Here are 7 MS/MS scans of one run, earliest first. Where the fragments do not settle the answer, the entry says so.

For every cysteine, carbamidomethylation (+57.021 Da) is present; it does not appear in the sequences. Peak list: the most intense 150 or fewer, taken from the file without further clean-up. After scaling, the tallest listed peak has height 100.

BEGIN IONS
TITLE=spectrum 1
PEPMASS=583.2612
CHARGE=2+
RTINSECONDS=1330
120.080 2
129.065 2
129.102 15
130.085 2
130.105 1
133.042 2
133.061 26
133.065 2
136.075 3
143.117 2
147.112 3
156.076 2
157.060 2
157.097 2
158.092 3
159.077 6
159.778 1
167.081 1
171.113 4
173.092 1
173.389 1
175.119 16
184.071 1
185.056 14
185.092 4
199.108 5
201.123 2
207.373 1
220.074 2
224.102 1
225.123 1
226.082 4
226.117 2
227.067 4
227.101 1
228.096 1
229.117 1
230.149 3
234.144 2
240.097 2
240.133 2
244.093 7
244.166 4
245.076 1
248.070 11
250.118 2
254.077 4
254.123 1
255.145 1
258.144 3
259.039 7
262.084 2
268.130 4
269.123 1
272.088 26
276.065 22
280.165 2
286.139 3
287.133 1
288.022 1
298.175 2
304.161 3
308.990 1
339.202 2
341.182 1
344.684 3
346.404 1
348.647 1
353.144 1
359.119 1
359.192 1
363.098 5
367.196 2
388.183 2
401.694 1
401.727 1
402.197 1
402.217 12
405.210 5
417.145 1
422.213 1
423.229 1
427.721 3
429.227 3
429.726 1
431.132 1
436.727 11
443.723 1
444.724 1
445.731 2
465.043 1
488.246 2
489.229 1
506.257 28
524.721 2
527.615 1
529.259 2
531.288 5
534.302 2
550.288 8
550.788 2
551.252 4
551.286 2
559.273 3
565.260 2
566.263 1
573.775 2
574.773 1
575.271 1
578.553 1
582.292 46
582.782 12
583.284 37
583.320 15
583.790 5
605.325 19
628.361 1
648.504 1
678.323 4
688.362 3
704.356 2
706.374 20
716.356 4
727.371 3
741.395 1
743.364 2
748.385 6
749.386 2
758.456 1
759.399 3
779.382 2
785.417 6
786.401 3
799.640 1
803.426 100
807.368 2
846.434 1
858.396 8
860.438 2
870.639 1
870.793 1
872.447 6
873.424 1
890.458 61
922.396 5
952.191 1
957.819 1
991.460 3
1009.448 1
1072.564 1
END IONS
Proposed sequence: DCSPTVTTER [99%]
Mods: only the fixed ones; Error: -0.2 ppm; Source protein: Apical endosomal glycoprotein (MAMDC4, Q6UXC1); Residues: 641-650
Labelled peaks:
- 175.119: y1
- 304.161: y2
- 405.210: y3
- 506.257: y4
- 605.325: y5
- 706.374: y6
- 803.426: y7
- 402.217: y7++
- 890.458: y8
- 445.731: y8++
- 276.065: b2
- 363.098: b3
- 158.092: y1-NH3
- 287.133: y2-NH3
- 388.183: y3-NH3
- 488.246: y4-H2O
- 489.229: y4-NH3
- 688.362: y6-H2O
- 344.684: y6-H2O++
- 785.417: y7-H2O
- 786.401: y7-NH3
- 872.447: y8-H2O
- 873.424: y8-NH3
- 436.727: y8-H2O++
- 248.070: a2
- 157.097: internal SP-CO
- 167.081: internal SP-H2O
- 171.113: internal PT-CO
- 185.092: internal SP
- 199.108: internal PT
- 201.123: internal TV
- 268.130: internal SPT-H2O
- 280.165: internal PTV-H2O
- 286.139: internal SPT
- 298.175: internal PTV
- 133.042: C(cam) immonium

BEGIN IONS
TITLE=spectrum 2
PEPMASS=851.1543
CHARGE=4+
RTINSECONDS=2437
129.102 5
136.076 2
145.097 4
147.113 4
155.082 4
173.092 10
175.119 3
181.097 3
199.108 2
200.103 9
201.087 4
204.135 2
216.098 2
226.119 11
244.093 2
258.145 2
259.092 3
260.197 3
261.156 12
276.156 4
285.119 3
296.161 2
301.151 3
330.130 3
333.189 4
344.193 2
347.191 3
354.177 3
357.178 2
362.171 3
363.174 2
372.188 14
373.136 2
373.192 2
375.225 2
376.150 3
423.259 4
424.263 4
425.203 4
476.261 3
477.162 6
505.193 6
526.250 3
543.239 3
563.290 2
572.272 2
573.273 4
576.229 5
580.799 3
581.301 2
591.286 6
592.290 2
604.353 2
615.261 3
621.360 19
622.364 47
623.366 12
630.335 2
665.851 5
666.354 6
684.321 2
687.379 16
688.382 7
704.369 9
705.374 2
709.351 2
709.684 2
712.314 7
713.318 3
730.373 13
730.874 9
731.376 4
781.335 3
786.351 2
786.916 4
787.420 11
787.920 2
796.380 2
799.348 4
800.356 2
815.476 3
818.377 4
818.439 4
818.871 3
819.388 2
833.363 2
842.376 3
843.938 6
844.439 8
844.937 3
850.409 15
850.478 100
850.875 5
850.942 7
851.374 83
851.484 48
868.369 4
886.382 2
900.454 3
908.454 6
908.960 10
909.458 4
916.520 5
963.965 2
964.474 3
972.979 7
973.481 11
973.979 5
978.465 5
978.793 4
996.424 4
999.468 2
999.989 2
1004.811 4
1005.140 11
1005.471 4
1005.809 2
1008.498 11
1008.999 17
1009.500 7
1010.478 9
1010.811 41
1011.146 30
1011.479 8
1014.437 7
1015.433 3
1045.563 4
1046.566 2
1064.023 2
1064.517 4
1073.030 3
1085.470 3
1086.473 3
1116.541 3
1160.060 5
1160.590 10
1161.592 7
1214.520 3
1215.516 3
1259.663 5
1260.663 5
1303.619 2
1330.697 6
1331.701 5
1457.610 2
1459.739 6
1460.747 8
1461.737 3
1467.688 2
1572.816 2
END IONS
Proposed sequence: ATAQPPTETGESSQAEENIEAVDETKPKESAR as its M+1 isotope [55%]; else ATAQPPTETGESSQ(deam)AEENIEAVDETKPKESAR [35%]
Source protein: Neuromodulin (GAP43, P17677); Residues: 191-222
Labelled peaks, taking the likeliest candidate:
- 175.119: y1
- 333.189: y3
- 687.379: y6
- 344.193: y6++
- 815.476: y7
- 916.520: y8
- 1045.563: y9
- 1160.590: y10
- 580.799: y10++
- 1259.663: y11
- 630.335: y11++
- 1330.697: y12
- 665.851: y12++
- 1459.739: y13
- 730.373: y13++
- 1572.816: y14
- 786.916: y14++
- 843.938: y15++
- 908.454: y16++
- 972.979: y17++
- 1008.498: y18++
- 1010.478: y28+++
- 173.092: b2
- 372.188: b4
- 796.380: b8
- 963.965: y17-H2O++
- 999.989: y18-NH3++
- 1064.023: y19-NH3++
- 155.082: b2-H2O
- 226.119: b3-H2O
- 354.177: b4-H2O
- 145.097: a2
- 296.161: internal PPT
- 301.151: internal TAQ
- 330.130: internal AEE
- 357.178: internal ENI
- 373.136: internal EEN
- 425.203: internal PPTE
- 526.250: internal PPTET
- 615.261: internal PTETGE
- 373.192: b4 isotope
- 581.301: y10++ isotope
- 666.354: y12++ isotope
- 688.382: y6 isotope
- 730.874: y13++ isotope
- 731.376: y13++ 2nd isotope
- 787.420: y14++ isotope
- 787.920: y14++ 2nd isotope
- 844.439: y15++ isotope
- 844.937: y15++ 2nd isotope
- 908.960: y16++ isotope
- 909.458: y16++ 2nd isotope
- 964.474: y17-H2O++ isotope
- 973.481: y17++ isotope
- 973.979: y17++ 2nd isotope
- 1008.999: y18++ isotope
- 1009.500: y18++ 2nd isotope
- 1010.811: y28+++ isotope
- 1011.146: y28+++ 2nd isotope
- 1011.479: y28+++ 3rd isotope
- 1046.566: y9 isotope
- 1064.517: y19-NH3++ isotope
- 1161.592: y10 isotope
- 1260.663: y11 isotope
- 1331.701: y12 isotope
- 1460.747: y13 isotope

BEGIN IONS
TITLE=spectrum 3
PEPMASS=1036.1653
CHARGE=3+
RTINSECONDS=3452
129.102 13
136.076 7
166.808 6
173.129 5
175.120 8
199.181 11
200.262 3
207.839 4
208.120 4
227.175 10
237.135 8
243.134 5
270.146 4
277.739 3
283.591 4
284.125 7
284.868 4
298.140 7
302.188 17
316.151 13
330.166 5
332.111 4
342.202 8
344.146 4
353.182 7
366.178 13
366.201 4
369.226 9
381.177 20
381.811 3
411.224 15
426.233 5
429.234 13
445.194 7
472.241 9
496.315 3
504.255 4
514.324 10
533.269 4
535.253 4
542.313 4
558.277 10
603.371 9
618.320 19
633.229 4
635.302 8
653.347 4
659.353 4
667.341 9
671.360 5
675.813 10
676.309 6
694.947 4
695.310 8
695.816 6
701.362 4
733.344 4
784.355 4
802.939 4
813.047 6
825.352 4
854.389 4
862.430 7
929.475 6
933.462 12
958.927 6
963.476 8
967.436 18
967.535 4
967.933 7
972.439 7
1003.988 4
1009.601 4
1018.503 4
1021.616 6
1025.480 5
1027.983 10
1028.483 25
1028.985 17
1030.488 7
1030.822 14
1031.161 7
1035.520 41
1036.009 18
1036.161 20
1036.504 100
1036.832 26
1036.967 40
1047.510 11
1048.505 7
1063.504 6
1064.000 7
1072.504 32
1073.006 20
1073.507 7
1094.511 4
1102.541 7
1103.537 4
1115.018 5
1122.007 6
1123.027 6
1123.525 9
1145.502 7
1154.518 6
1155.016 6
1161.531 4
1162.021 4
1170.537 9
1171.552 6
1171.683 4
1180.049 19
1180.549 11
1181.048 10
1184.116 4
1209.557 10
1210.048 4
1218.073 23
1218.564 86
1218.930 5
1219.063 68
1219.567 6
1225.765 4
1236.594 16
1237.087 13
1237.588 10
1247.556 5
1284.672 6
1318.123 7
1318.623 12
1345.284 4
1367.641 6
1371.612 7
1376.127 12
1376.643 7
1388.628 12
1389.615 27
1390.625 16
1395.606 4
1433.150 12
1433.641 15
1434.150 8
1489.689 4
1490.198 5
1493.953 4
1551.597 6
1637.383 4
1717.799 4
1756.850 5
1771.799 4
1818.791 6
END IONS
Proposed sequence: KLDDYLNTPLPEEIDANTCGEDKGSRR [99%]
Mods: only the fixed ones; Error: +2.2 ppm; Source protein: Chloride intracellular channel protein 5 (CLIC5, Q9NZA1); Residues: 306-332
Labelled peaks:
- 175.120: y1
- 603.371: y5
- 302.188: y5++
- 675.813: y12++
- 854.389: y15++
- 967.436: y17++
- 1072.504: y19++
- 1123.027: y20++
- 1180.049: y21++
- 1236.594: y22++
- 1318.123: y23++
- 1433.150: y25++
- 1489.689: y26++
- 472.241: b4
- 635.302: b5
- 862.430: b7
- 963.476: b8
- 1756.850: b15
- 1388.628: b25++
- 701.362: y6-NH3
- 1818.791: y16-H2O
- 958.927: y17-NH3++
- 1063.504: y19-H2O++
- 1122.007: b20-NH3++
- 1030.488: precursor-NH3+++
- 1036.161: precursor+++
- 344.146: internal LDD
- 426.233: internal LNTP
- 136.076: Y immonium
- 676.309: y12++ isotope
- 967.933: y17++ isotope
- 1030.822: precursor-NH3+++ isotope
- 1031.161: precursor-NH3+++ 2nd isotope
- 1064.000: y19-H2O++ isotope
- 1073.006: y19++ isotope
- 1073.507: y19++ 2nd isotope
- 1123.525: y20++ isotope
- 1180.549: y21++ isotope
- 1181.048: y21++ 2nd isotope
- 1237.087: y22++ isotope
- 1237.588: y22++ 2nd isotope
- 1318.623: y23++ isotope
- 1433.641: y25++ isotope
- 1434.150: y25++ 2nd isotope
- 1490.198: y26++ isotope

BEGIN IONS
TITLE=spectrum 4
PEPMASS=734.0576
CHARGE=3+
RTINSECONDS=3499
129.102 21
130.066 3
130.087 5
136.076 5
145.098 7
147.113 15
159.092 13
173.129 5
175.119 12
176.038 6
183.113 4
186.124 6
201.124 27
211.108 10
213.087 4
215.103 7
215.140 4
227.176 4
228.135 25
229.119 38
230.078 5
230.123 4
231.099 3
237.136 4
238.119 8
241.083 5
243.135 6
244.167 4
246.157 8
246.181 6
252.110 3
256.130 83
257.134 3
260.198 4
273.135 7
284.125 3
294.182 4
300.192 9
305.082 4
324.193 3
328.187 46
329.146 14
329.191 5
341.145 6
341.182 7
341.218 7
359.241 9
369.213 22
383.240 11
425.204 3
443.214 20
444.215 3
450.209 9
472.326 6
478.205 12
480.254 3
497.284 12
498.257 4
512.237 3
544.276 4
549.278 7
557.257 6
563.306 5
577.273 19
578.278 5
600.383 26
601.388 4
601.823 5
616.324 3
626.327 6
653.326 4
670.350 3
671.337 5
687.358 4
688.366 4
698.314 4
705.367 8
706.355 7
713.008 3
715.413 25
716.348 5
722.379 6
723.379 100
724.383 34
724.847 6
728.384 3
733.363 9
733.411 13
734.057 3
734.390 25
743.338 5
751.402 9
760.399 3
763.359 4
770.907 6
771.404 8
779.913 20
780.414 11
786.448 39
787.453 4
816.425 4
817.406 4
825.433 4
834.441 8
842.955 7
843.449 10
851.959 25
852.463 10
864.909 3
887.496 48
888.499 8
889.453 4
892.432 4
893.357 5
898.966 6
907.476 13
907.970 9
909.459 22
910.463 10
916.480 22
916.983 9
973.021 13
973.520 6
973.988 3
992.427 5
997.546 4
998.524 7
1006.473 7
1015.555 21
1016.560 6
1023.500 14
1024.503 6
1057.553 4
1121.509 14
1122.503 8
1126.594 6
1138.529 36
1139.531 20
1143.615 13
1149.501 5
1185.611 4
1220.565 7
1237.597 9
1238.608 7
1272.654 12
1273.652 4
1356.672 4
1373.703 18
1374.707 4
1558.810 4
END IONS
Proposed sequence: N(deam)LLEK(carb)GKTEQQTADQLLAR [70%]; else (carb)-N(deam)LLEKGKTEQQTADQLLAR [25%]
Source protein: Laminin subunit gamma-1 (LAMC1, P11047); Residues: 1323-1341
Labelled peaks, taking the likeliest candidate:
- 175.119: y1
- 246.157: y2
- 359.241: y3
- 472.326: y4
- 600.383: y5
- 715.413: y6
- 786.448: y7
- 887.496: y8
- 1015.555: y9
- 1143.615: y10
- 1272.654: y11
- 1373.703: y12
- 687.358: y12++
- 751.402: y13++
- 1558.810: y14
- 779.913: y14++
- 229.119: b2
- 1057.553: b9
- 1185.611: b10
- 997.546: y9-H2O
- 998.524: y9-NH3
- 1126.594: y10-NH3
- 563.306: y10-H2O++
- 1356.672: y12-NH3
- 770.907: y14-H2O++
- 771.404: y14-NH3++
- 211.108: b2-H2O
- 324.193: b3-H2O
- 341.182: b6-H2O++
- 201.124: a2
- 728.384: precursor-NH3+++
- 734.057: precursor+++
- 230.123: b2 isotope
- 601.388: y5 isotope
- 780.414: y14++ isotope
- 787.453: y7 isotope
- 888.499: y8 isotope
- 1016.560: y9 isotope
- 1273.652: y11 isotope
- 1374.707: y12 isotope

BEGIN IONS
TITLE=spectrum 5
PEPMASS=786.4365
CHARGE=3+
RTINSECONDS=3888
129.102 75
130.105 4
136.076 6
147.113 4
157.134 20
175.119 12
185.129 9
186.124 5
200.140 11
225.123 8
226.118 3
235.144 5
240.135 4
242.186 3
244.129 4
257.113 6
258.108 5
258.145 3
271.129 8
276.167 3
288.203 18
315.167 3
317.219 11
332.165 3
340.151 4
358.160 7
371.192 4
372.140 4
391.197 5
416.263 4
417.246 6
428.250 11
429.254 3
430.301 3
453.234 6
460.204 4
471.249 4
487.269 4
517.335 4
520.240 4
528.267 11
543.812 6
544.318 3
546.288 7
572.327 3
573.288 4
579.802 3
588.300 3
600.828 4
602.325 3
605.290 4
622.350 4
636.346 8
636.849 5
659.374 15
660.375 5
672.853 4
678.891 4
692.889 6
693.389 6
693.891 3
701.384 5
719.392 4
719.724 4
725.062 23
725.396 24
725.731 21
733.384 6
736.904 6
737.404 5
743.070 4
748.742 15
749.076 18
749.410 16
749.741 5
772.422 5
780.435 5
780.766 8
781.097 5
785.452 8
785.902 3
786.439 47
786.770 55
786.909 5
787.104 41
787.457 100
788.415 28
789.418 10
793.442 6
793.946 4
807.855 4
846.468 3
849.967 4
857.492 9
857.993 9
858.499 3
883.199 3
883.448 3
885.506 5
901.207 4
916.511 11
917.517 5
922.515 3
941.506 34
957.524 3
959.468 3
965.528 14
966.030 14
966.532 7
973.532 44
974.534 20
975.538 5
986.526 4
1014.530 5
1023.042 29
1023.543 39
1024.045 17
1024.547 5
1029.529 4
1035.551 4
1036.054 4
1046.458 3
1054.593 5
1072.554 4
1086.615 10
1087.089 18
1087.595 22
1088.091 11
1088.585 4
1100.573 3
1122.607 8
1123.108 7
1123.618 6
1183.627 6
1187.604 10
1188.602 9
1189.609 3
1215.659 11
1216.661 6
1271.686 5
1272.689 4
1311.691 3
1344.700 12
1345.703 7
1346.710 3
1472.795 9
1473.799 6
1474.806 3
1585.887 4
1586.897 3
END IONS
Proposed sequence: LAKDSEKLKEEIGKELEELR [99%]
Mods: none; Error: +1.2 ppm; Source protein: Apolipoprotein A-IV (APOA4, P06727); Residues: 91-110
Labelled peaks:
- 175.119: y1
- 288.203: y2
- 417.246: y3
- 546.288: y4
- 659.374: y5
- 788.415: y6
- 916.511: y7
- 973.532: y8
- 487.269: y8++
- 1086.615: y9
- 543.812: y9++
- 1215.659: y10
- 1344.700: y11
- 672.853: y11++
- 1472.795: y12
- 736.904: y12++
- 1585.887: y13
- 793.442: y13++
- 857.492: y14++
- 965.528: y16++
- 1023.042: y17++
- 1087.089: y18++
- 725.062: y18+++
- 1122.607: y19++
- 748.742: y19+++
- 185.129: b2
- 428.250: b4
- 258.145: b5++
- 772.422: b7
- 885.506: b8
- 1271.686: b11
- 636.346: b11++
- 692.889: b12++
- 849.967: b15++
- 1035.551: b18++
- 1014.530: y17-NH3++
- 157.134: a2
- 780.435: precursor-H2O+++
- 780.766: precursor-NH3+++
- 786.439: precursor+++
- 186.124: internal GK
- 200.140: internal AK
- 242.186: internal KL
- 244.129: internal KD
- 315.167: internal AKD
- 460.204: internal KDSE
- 429.254: b4 isotope
- 544.318: y9++ isotope
- 636.849: b11++ isotope
- 660.375: y5 isotope
- 693.389: b12++ isotope
- 693.891: b12++ 2nd isotope
- 725.396: y18+++ isotope
- 725.731: y18+++ 2nd isotope
- 737.404: y12++ isotope
- 749.076: y19+++ isotope
- 749.410: y19+++ 2nd isotope
- 749.741: y19+++ 3rd isotope
- 781.097: precursor-NH3+++ isotope
- 786.770: precursor+++ isotope
- 787.104: precursor+++ 2nd isotope
- 789.418: y6 isotope
- 793.946: y13++ isotope
- 857.993: y14++ isotope
- 858.499: y14++ 2nd isotope
- 917.517: y7 isotope
- 966.030: y16++ isotope
- 966.532: y16++ 2nd isotope
- 974.534: y8 isotope
- 975.538: y8 2nd isotope
- 1023.543: y17++ isotope
- 1024.045: y17++ 2nd isotope
- 1024.547: y17++ 3rd isotope
- 1036.054: b18++ isotope
- 1087.595: y18++ isotope
- 1088.091: y18++ 2nd isotope
- 1088.585: y18++ 3rd isotope
- 1123.108: y19++ isotope
- 1123.618: y19++ 2nd isotope
- 1216.661: y10 isotope
- 1272.689: b11 isotope
- 1345.703: y11 isotope
- 1346.710: y11 2nd isotope
- 1473.799: y12 isotope
- 1474.806: y12 2nd isotope
- 1586.897: y13 isotope

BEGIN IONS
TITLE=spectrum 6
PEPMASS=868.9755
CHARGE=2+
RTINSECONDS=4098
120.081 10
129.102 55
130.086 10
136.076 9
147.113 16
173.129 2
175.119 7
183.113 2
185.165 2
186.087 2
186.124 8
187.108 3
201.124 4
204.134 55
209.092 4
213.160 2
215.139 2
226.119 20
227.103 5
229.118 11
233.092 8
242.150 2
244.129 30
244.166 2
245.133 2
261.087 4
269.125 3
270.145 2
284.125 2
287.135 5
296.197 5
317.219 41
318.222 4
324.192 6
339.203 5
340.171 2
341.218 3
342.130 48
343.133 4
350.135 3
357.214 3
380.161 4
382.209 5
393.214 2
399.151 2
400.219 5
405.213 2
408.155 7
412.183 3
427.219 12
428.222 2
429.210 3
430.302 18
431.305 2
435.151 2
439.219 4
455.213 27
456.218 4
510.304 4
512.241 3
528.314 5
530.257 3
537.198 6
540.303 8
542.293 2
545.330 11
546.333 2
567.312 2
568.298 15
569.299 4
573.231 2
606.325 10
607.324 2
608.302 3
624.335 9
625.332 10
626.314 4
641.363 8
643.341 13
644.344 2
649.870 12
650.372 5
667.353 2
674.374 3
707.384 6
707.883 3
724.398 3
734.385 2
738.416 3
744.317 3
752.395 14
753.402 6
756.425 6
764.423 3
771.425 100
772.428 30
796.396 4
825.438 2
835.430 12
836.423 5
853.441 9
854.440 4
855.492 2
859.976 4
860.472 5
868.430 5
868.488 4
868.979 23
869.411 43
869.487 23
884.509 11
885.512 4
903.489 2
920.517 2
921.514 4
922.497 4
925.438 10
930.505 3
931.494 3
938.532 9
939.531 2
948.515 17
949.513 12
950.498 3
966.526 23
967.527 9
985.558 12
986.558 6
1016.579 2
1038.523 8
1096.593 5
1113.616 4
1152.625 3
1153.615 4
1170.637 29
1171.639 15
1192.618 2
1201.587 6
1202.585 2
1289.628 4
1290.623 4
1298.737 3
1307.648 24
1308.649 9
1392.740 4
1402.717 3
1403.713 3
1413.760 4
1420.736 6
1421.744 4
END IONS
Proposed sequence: (pyro)-QVIDKGQTIPEDILGK [99%]
Mods: cyclisation to pyroglutamate on the N-terminus; Error: +0.5 ppm; Source protein: Dual specificity mitogen-activated protein kinase kinase 6 (MAP2K6, P52564); Residues: 142-157
Labelled peaks:
- 147.113: y1
- 204.134: y2
- 317.219: y3
- 430.302: y4
- 545.330: y5
- 674.374: y6
- 771.425: y7
- 884.509: y8
- 985.558: y9
- 1113.616: y10
- 1170.637: y11
- 1298.737: y12
- 649.870: y12++
- 1413.760: y13
- 707.384: y13++
- 324.192: b3
- 439.219: b4
- 567.312: b5
- 624.335: b6
- 752.395: b7
- 853.441: b8
- 966.526: b9
- 1192.618: b11
- 1307.648: b12
- 1420.736: b13
- 129.102: y1-H2O
- 130.086: y1-NH3
- 186.124: y2-H2O
- 187.108: y2-NH3
- 1096.593: y10-NH3
- 1152.625: y11-H2O
- 1153.615: y11-NH3
- 641.363: y12-NH3++
- 606.325: b6-H2O
- 734.385: b7-H2O
- 835.430: b8-H2O
- 836.423: b8-NH3
- 948.515: b9-H2O
- 1289.628: b12-H2O
- 1402.717: b13-H2O
- 1403.713: b13-NH3
- 183.113: a2
- 296.197: a3
- 724.398: a7
- 938.532: a9
- 1392.740: a13
- 859.976: precursor-H2O++
- 868.979: precursor++
- 185.165: internal VI-CO
- 186.087: internal GQ
- 201.124: internal ID-CO
- 209.092: internal PE-H2O
- 213.160: internal VI
- 215.139: internal TI
- 227.103: internal PE
- 229.118: internal ID
- 244.129: internal DK
- 269.125: internal GQT-H2O
- 287.135: internal GQT
- 342.130: internal PED
- 357.214: internal IDK
- 400.219: internal GQTI
- 429.210: internal DKGQ
- 455.213: internal IPED
- 568.298: internal PEDIL
- 245.133: internal DK isotope
- 318.222: y3 isotope
- 343.133: internal PED isotope
- 431.305: y4 isotope
- 456.218: internal IPED isotope
- 546.333: y5 isotope
- 569.299: internal PEDIL isotope
- 607.324: b6-H2O isotope
- 650.372: y12++ isotope
- 707.883: y13++ isotope
- 753.402: b7 isotope
- 772.428: y7 isotope
- 854.440: b8 isotope
- 860.472: precursor-H2O++ isotope
- 869.487: precursor++ isotope
- 885.512: y8 isotope
- 939.531: a9 isotope
- 949.513: b9-H2O isotope
- 967.527: b9 isotope
- 986.558: y9 isotope
- 1171.639: y11 isotope
- 1290.623: b12-H2O isotope
- 1308.649: b12 isotope
- 1421.744: b13 isotope

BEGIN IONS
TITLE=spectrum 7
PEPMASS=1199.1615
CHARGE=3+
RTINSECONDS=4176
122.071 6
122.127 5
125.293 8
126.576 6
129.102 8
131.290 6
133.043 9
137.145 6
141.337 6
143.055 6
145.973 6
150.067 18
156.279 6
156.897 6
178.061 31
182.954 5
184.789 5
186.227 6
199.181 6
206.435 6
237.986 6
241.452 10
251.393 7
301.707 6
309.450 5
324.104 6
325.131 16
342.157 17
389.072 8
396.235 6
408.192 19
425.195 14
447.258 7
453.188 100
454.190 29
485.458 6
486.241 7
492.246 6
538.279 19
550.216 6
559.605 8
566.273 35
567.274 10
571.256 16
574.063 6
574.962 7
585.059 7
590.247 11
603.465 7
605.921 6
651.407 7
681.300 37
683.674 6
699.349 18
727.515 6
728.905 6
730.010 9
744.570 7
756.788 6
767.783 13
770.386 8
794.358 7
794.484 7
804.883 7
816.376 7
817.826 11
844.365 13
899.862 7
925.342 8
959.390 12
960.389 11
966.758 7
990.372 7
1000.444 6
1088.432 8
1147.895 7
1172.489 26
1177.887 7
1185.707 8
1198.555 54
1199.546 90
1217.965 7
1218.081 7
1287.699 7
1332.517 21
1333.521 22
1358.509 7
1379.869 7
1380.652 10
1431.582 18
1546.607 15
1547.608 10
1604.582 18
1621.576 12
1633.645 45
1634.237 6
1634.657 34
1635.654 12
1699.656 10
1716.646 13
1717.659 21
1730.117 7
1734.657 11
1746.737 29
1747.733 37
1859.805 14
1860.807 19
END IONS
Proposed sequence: (ac)-HFQIDYDEDGNCSLIISDVCGDDDAKYTCK [90%]
Mods: acetylation on the N-terminus; Error: -6.5 ppm; Source protein: Myosin light chain kinase, smooth muscle (MYLK, Q15746); Residues: 1854-1883
Labelled peaks:
- 408.192: y3
- 571.256: y4
- 699.349: y5
- 770.386: y6
- 1000.444: y8
- 1172.489: y10
- 1332.517: y11
- 1431.582: y12
- 1546.607: y13
- 1633.645: y14
- 1746.737: y15
- 1859.805: y16
- 342.157: b5++
- 129.102: y1-H2O
- 1358.509: b11-H2O
- 133.043: C(cam) immonium
- 1333.521: y11 isotope
- 1547.608: y13 isotope
- 1634.657: y14 isotope
- 1635.654: y14 2nd isotope
- 1747.733: y15 isotope
- 1860.807: y16 isotope

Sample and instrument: The sample derives from Homo sapiens. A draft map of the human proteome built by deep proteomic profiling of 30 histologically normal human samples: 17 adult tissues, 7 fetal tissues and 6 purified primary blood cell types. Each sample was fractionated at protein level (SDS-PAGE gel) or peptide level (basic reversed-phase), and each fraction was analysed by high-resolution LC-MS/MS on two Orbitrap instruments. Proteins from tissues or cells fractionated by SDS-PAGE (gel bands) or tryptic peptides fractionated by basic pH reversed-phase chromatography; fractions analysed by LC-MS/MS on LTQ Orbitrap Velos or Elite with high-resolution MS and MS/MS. The sample: clinical group: histologically normal; time: fetal; material: gut; extract: basic reversed-phase peptide fractionation; method: basic reversed-phase fractionation, LTQ Orbitrap Elite; fraction: 05. The protease used was trypsin. Ion dissociation was performed by HCD.